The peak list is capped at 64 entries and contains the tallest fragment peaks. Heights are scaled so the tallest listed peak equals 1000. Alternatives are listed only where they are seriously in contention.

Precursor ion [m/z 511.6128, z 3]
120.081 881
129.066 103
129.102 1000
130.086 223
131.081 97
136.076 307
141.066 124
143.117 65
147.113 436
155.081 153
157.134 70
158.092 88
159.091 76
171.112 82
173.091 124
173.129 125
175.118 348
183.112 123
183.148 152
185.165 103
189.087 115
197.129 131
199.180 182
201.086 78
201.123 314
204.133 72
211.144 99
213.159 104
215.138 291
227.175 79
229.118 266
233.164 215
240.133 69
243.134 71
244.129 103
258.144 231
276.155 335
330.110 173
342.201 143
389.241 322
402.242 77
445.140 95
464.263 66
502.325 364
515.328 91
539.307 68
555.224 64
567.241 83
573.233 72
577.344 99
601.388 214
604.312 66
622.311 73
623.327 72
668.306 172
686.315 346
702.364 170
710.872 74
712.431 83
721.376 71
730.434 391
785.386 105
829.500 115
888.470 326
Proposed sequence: EAM[Oxidation]DKLVEVLLEK - 99%
Elemental formula: C67H117N15O23S; Calculated mass: 1531.8167 Da; Error: -0.1 ppm; Intensity explained: 42%; Cleavages seen: 8 of 12; Order taken from the database: E1-A2, M3-L6
Peaks accounted for:
147.11: y1
276.16: y2
389.24: y3
502.33: y4
601.39: y5
730.43: y6
829.50: y7
201.09: b2
129.10: y1-H2O
130.09: y1-NH3
258.14: y2-H2O
712.43: y6-H2O
330.11: b3-H2O
445.14: b4-H2O
573.23: b5-H2O
686.32: b6-H2O
785.39: b7-H2O
173.09: a2
342.20: internal LVE

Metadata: Source organism: Arabidopsis thaliana. The study examines how Rubisco large subunit (RbcL) in Arabidopsis is processed at its N-terminus by chloroplast aminopeptidases (MetAP1C, AMPP2) and the acetyltransferase GNAT7. It asks how disrupting this pathway affects Rubisco assembly, stimulation and stability. This dataset is a quantitative proteome analysis related to AMPP2. Proteolytic enzyme: trypsin. The spectra come from Orbitrap Exploris 480, and fragmentation was by HCD.